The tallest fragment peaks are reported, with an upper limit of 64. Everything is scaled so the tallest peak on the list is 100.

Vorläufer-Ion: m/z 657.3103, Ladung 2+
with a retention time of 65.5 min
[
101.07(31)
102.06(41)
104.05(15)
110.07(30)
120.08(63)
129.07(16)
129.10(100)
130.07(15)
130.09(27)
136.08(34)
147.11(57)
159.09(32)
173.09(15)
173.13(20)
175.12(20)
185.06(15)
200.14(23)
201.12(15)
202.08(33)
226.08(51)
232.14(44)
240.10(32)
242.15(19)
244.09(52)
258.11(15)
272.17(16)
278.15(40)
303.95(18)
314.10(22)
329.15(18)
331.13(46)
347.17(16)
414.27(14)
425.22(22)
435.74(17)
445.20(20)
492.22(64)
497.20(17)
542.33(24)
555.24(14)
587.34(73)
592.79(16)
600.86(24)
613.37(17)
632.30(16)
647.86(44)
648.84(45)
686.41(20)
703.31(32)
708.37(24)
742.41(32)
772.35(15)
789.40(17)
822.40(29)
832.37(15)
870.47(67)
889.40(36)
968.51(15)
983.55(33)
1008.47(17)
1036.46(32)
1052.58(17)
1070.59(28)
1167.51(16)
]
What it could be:
- YRGDPNWFMK	0.99
Molecular formula: C61H84N16O15S; Monoisotopic mass: 1312.6023 Da; Mass error: +2.9 ppm; Explained intensity: 34%; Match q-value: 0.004; Protein: Transgelin (Tagln, P37804); Location: 145-154; Protein's organism: Mus musculus; Neutral mass: 1312.606 Da; Termini: one end was not made by the enzyme; Stretches of unproven order: Y1-D4, P5-N6
Marked peaks: y1-H2O+ (129.10) | b4+ (492.22) | immonium F (120.08) | y1+ (147.11) | y2+ (278.15) | b7+ (889.40) | immonium Y (136.08) | b8+ (1036.46) | immonium W (159.09) | b6+ (703.31) | y6+ (822.40) | y1-NH3+ (130.09) | y3+ (425.22) | b7++ (445.20) | a8+ (1008.47) | b9+ (1167.51) | immonium M (104.05)

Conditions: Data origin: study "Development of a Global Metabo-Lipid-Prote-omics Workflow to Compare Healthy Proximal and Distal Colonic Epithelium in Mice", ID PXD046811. Sample source (organism): Mus musculus. Sample details: genotype: wild type; health: healthy. The proteins had been digested by trypsin. Acquisition details: instrument Q Exactive HF-X, fragmentation HCD.